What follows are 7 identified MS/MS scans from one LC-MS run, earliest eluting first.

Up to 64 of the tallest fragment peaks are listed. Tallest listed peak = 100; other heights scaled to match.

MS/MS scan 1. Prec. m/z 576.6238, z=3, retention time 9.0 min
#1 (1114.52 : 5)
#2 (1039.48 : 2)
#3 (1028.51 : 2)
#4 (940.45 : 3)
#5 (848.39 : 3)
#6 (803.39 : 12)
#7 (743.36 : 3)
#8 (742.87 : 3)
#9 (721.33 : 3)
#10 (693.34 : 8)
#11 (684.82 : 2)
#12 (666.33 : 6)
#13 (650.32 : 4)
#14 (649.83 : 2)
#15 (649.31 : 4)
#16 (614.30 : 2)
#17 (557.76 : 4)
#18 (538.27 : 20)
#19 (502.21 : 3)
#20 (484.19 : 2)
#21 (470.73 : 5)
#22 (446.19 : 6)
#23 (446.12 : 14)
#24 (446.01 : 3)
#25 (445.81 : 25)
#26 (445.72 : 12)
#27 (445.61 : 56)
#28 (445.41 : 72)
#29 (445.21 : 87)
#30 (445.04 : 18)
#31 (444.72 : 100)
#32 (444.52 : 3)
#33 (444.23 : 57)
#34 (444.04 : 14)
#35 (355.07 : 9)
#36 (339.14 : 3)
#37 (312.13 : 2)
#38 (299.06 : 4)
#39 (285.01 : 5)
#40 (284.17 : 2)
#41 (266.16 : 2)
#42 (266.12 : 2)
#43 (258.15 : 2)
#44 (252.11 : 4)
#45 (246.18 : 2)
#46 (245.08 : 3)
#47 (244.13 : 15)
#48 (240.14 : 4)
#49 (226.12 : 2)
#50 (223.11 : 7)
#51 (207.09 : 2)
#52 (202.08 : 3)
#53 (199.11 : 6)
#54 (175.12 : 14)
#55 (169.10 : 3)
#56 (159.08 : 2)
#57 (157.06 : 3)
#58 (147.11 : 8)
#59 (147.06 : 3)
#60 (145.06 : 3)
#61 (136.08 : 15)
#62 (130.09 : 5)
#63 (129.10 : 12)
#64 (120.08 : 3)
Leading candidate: SGVVSAISSHHQPHER
Confidence: high, 99%
Mods: none | Calculated monoisotopic mass: 1726.8499 Da
Identified fragments:
175.12: y1
538.27: y4
666.33: y5
803.39: y6
940.45: y7
470.73: y7++
1114.52: y9
557.76: y9++
614.30: y10++
649.83: y11++
693.34: y12++
742.87: y13++
145.06: b2
244.13: b3
649.31: y5-NH3
684.82: y12-NH3++
226.12: b3-H2O

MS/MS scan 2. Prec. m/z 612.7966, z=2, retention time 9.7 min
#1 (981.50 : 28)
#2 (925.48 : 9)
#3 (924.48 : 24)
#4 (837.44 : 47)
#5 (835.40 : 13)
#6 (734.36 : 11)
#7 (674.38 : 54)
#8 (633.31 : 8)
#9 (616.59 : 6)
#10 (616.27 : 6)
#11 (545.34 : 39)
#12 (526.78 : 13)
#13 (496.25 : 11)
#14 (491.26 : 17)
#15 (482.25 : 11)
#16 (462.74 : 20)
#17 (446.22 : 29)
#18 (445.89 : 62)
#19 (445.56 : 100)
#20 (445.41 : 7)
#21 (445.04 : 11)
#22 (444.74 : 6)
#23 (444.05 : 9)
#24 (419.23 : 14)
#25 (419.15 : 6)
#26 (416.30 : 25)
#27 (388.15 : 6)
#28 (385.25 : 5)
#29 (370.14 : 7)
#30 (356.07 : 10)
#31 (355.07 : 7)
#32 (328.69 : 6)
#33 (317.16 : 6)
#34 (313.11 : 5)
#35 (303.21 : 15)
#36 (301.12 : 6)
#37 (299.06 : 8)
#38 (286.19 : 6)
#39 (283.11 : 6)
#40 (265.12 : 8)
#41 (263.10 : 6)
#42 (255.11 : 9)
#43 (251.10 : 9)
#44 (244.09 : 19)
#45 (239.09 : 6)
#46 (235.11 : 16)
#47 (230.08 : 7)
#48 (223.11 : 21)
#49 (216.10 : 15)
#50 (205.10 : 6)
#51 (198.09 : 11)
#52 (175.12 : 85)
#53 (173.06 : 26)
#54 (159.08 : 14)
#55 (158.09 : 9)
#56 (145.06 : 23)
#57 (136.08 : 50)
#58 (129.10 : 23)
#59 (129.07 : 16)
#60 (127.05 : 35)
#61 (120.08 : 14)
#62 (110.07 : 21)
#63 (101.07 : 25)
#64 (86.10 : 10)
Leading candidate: GDAGSYEELKR
Confidence: high, 99%
Mods: none | Calculated monoisotopic mass: 1223.5782 Da
Identified fragments:
175.12: y1
303.21: y2
416.30: y3
545.34: y4
674.38: y5
837.44: y6
419.23: y6++
924.48: y7
462.74: y7++
981.50: y8
491.26: y8++
526.78: y9++
173.06: b2
244.09: b3
301.12: b4
388.15: b5
158.09: y1-NH3
286.19: y2-NH3
328.69: y5-H2O++
482.25: y8-H2O++
283.11: b4-H2O
370.14: b5-H2O
145.06: a2
216.10: a3
101.07: internal-AG-CO
129.07: internal-AG
223.11: internal-SY-CO
251.10: internal-SY
86.10: immonium L/I
136.08: immonium Y

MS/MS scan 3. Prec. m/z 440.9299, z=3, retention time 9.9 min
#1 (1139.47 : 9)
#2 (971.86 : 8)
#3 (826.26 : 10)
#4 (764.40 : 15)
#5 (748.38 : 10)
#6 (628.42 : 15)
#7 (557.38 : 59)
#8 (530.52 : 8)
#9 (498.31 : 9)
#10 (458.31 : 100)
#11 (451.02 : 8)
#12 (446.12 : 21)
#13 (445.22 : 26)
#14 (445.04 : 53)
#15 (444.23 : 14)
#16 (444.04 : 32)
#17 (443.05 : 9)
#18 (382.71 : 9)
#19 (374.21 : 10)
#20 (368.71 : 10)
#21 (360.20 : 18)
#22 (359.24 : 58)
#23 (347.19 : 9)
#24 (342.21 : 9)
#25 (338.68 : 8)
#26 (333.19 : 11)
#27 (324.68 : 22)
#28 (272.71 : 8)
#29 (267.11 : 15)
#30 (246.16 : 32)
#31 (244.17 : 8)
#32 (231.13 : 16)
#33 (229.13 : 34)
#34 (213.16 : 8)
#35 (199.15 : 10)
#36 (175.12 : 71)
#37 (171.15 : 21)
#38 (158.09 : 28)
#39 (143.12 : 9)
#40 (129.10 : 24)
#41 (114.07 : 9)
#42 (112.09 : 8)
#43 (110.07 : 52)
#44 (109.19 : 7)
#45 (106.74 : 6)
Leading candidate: IKHENAAVVIAR
Confidence: high, 98%
Mods: none | Calculated monoisotopic mass: 1319.7674 Da
Identified fragments:
175.12: y1
246.16: y2
359.24: y3
458.31: y4
557.38: y5
628.42: y6
347.19: b6++
764.40: b7
382.71: b7++
158.09: y1-NH3
229.13: y2-NH3
342.21: y3-NH3
338.68: b6-NH3++
171.15: internal-VV-CO
199.15: internal-VV
213.16: internal-VI
267.11: internal-HE
110.07: immonium H
112.09: immonium R-NH3

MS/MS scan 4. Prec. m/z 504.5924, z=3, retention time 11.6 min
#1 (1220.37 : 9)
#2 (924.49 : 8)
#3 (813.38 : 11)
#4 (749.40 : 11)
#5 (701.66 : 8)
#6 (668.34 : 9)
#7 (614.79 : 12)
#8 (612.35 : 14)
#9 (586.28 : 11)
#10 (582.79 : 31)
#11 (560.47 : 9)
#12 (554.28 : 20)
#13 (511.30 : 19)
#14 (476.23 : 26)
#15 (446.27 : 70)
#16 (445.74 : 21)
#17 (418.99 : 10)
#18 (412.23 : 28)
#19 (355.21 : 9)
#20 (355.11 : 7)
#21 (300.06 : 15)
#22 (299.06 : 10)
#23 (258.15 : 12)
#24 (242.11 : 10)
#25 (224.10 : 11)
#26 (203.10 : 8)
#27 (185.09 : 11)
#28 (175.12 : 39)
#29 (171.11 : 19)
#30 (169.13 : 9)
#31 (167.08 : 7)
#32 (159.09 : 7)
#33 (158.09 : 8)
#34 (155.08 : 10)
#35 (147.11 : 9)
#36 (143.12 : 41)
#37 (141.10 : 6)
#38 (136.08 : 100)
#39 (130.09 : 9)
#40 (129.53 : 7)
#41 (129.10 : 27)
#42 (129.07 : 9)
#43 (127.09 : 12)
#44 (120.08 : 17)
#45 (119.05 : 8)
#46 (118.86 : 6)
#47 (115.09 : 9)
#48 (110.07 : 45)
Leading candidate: IGIGPSSSHTVGPM[Oxidation]R
Confidence: fairly high, 90%
Mods: oxidation on M14 | Calculated monoisotopic mass: 1510.7562 Da
Identified fragments:
175.12: y1
476.23: y4
586.28: y11++
614.79: y12++
171.11: b2
158.09: y1-NH3
355.21: y3-CH4SO
412.23: y4-CH4SO
511.30: y5-CH4SO
612.35: y6-CH4SO
749.40: y7-CH4SO
554.28: y11-CH4SO++
582.79: y12-CH4SO++
143.12: a2
224.10: internal-GPS-H2O
242.11: internal-GPS
258.15: internal-TVG
110.07: immonium H

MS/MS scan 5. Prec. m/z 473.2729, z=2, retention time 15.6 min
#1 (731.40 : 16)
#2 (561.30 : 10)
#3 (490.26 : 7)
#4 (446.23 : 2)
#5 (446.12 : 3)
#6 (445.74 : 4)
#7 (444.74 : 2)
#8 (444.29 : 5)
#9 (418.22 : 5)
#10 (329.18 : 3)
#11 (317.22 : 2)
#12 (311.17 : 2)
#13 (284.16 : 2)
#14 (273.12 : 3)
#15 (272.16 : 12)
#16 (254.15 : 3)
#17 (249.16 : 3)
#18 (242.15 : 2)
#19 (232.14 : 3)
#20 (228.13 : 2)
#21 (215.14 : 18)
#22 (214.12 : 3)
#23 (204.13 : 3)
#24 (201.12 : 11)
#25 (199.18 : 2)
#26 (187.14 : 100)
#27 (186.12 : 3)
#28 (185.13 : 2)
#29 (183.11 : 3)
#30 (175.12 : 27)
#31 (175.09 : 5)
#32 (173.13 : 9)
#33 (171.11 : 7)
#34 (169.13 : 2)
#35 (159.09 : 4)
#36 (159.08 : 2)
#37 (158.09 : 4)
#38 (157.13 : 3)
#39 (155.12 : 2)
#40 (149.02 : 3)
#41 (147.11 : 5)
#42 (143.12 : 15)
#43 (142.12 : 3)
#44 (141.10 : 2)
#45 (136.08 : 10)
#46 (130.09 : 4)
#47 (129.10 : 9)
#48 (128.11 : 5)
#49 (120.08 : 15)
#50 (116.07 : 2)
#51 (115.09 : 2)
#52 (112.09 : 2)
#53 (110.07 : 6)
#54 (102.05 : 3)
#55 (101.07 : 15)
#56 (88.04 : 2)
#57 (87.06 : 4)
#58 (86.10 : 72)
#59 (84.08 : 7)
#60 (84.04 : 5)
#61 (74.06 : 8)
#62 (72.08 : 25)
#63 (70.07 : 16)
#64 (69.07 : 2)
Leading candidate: TLGLSAIDR
Confidence: fairly high, 95%
Mods: none | Calculated monoisotopic mass: 944.5291 Da
Identified fragments:
175.12: y1
561.30: y5
731.40: y7
215.14: b2
272.16: b3
158.09: y1-NH3
273.12: y2-NH3
329.18: y6-NH3++
254.15: b3-H2O
74.06: a1
187.14: a2
143.12: internal-LG-CO
157.13: internal-AI-CO
159.08: internal-SA
171.11: internal-LG
173.13: internal-LS-CO
183.11: internal-LS-H2O
185.13: internal-AI
201.12: internal-LS
86.10: immonium L/I
88.04: immonium D
112.09: immonium R-NH3

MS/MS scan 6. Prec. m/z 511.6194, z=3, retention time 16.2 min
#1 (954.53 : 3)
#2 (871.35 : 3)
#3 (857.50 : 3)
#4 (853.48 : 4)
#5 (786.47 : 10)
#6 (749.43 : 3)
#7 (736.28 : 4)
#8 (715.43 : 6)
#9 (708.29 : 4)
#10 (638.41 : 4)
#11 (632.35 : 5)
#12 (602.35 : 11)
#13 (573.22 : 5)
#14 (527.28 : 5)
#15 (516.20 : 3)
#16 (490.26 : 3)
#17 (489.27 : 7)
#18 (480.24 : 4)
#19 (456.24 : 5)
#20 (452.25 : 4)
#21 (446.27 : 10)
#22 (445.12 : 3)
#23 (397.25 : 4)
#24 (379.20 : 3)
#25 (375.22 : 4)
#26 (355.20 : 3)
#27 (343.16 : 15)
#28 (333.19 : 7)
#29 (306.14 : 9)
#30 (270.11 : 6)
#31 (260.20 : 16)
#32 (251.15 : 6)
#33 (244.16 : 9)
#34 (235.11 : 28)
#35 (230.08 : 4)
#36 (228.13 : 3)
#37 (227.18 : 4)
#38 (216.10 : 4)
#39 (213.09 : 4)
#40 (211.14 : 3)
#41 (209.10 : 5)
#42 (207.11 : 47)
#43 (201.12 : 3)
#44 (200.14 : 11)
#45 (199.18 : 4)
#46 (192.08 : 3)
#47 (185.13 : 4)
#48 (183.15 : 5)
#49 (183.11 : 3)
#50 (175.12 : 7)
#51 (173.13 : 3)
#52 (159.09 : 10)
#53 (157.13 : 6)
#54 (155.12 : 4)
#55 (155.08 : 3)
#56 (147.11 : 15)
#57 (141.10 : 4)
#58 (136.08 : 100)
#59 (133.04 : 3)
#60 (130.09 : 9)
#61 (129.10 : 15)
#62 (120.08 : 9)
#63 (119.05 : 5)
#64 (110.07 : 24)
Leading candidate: VPDGPLTSQLQHLK
Confidence: fairly high, 90%
Mods: none | Calculated monoisotopic mass: 1531.8358 Da
Identified fragments:
147.11: y1
260.20: y2
397.25: y3
853.48: y7
954.53: y8
129.10: y1-H2O
130.09: y1-NH3
749.43: y6-NH3
602.35: y11-H2O++
110.07: immonium H

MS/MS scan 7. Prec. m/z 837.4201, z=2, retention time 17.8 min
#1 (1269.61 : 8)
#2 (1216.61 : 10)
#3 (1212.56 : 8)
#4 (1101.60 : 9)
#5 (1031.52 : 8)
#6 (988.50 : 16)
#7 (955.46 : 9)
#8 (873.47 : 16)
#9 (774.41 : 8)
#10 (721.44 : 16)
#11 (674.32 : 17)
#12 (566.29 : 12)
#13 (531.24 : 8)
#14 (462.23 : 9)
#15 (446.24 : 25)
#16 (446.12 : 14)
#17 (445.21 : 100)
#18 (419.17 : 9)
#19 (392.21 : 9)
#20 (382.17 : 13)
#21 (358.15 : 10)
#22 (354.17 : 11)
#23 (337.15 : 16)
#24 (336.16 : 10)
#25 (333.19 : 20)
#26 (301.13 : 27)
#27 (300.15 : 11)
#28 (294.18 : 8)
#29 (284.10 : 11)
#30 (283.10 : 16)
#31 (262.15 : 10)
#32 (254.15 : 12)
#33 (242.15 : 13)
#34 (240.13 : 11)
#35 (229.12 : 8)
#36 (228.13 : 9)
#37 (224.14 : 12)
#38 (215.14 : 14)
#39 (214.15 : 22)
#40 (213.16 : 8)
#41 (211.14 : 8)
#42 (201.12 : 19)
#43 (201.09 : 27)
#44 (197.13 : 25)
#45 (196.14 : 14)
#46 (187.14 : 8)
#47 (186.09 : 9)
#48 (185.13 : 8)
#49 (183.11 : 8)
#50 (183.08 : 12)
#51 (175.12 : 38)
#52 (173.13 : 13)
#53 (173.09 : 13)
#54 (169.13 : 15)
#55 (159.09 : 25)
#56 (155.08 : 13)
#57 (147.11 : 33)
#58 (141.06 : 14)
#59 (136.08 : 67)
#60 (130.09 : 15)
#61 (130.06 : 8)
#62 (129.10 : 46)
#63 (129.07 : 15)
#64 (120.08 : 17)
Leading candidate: EAVGTDIDVQALEASR
Confidence: high, 99%
Mods: none | Calculated monoisotopic mass: 1672.8268 Da
Identified fragments:
175.12: y1
262.15: y2
333.19: y3
462.23: y4
774.41: y7
873.47: y8
988.50: y9
1216.61: y11
201.09: b2
300.15: b3
183.08: b2-H2O
173.09: a2
228.13: internal-AVG

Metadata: The digesting enzyme was trypsin. MS/MS on Q Exactive, fragmentation by HCD.